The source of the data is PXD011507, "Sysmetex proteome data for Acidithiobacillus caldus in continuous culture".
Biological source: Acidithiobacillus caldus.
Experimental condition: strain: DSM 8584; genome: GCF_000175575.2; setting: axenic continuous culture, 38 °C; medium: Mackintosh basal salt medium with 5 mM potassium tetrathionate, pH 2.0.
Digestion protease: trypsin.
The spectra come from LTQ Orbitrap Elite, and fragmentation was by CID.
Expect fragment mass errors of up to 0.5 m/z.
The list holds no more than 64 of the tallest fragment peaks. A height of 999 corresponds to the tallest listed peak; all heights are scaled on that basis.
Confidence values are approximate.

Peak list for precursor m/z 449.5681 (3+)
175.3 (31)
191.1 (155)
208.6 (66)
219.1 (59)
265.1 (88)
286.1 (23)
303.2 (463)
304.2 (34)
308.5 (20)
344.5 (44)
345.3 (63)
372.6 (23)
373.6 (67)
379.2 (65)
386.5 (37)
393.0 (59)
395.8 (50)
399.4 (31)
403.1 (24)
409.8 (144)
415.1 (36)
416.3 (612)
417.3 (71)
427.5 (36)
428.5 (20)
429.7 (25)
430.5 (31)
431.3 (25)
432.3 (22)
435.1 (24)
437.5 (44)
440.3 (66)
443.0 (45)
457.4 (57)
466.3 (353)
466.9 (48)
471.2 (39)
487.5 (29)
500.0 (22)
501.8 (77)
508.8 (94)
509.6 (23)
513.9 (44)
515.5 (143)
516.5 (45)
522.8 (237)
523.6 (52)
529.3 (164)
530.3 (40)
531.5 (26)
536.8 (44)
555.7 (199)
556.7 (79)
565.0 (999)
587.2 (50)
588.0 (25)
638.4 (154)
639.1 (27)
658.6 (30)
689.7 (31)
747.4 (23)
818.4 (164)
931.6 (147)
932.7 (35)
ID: AFAHFDELLQR
Est. probability: 99%
Competing matches: nothing close
Mods: none | Calculated mass: 1345.6779 Da | Mass error: +3.4 ppm | Protein: Phosphate acetyltransferase (BAE27_13435, A0A1E7YSK6) | Residues: 2-12 | Protein's organism: Acidithiobacillus caldus | Residues the ladder does not order: A3-D6, Q10-R11
Peak annotations:
303.2: y2
416.3: y3
529.3: y4
265.1: y4++
565.0: y9++
638.4: y10++
219.1: b2
345.3: b6++
818.4: b7
409.8: b7++
931.6: b8
466.3: b8++
522.8: b9++
286.1: y2-NH3
555.7: y9-H2O++
191.1: a2
417.3: y3 M+1
530.3: y4 M+1
932.7: b8 M+1